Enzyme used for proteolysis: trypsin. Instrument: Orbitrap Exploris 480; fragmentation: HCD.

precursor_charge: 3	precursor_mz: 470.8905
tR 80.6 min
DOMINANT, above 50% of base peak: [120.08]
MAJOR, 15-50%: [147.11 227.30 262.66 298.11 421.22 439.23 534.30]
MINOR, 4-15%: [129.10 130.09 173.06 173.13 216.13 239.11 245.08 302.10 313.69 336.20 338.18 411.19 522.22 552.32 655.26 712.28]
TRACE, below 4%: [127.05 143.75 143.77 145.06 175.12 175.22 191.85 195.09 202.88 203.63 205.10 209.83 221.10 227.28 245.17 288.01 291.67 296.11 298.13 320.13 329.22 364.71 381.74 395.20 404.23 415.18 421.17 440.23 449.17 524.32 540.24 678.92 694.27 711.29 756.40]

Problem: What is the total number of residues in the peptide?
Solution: 12 amino acid residues.

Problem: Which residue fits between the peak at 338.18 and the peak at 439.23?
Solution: A gap of 101.05 fits threonine (T), residue mass 101.05.

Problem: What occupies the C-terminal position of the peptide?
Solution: The residue is lysine (K).

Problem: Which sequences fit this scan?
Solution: SLHTLFGDELC(+47.98)K (prob. 90%)

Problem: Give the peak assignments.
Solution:
- 120.08: immonium F
- 129.10: y1-H2O
- 130.09: y1-NH3
- 145.06: int(GD-CO)
- 147.11: y1
- 173.06: int(GD)
- 173.13: a2
- 205.10: int(FG)
- 221.10: int(HT-H2O)
- 239.11: int(HT)
- 245.08: int(DE)
- 298.11: y2
- 302.10: int(GDE)
- 320.13: int(FGD)
- 338.18: b3
- 411.19: y3
- 415.18: int(GDEL)
- 421.17: y7-H2O^2
- 421.22: b4-H2O
- 439.23: b4
- 449.17: int(FGDE)
- 522.22: y4-H2O
- 524.32: a5
- 534.30: b5-H2O
- 540.24: y4
- 552.32: b5
- 655.26: y5
- 694.27: y6-H2O
- 712.28: y6
- 756.40: b7

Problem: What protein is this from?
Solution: Albumin (ALB, P02769, Bos taurus), residues 89 to 100.

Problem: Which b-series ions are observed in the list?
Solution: b3, b4, b5 and b7.